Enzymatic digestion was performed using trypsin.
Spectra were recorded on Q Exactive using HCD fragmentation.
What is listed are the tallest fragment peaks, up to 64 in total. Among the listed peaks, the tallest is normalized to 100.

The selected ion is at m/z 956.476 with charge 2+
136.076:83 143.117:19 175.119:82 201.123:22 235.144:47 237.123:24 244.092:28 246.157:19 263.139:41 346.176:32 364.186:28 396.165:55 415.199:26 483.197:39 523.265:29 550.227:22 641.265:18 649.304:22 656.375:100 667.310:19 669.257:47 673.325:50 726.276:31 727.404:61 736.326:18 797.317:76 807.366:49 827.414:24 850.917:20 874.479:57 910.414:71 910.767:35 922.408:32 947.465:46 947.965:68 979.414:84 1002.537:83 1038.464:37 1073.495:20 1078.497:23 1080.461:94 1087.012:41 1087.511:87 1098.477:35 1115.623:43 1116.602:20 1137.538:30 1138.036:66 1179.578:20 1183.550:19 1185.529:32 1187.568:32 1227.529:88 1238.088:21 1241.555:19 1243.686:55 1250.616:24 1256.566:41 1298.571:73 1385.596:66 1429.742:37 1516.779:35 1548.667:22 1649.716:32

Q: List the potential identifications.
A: (pyro)-QFHSGEGAIQFAPEAIAR, probability 90%

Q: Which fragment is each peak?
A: {"656.375": "y6", "1002.537": "y9", "175.119": "y1", "797.317": "b8", "910.414": "b9", "947.965": "precursor-17^2+", "727.404": "y7", "874.479": "y8", "396.165": "b3", "1243.686": "y12", "669.257": "b6", "947.465": "precursor-18^2+", "1115.623": "y10", "1256.566": "b12", "483.197": "b4", "1429.742": "y14", "1038.464": "b10", "1516.779": "y15", "1185.529": "b11", "726.276": "b7", "244.092": "GEG internal", "827.414": "y16^2+", "246.157": "y2", "641.265": "a6"}

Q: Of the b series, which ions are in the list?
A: b3, b4, b6, b7, b8, b9, b10, b11 and b12.

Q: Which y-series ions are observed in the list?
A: y1, y2, y6, y7, y8, y9, y10, y12, y14, y15 and y16.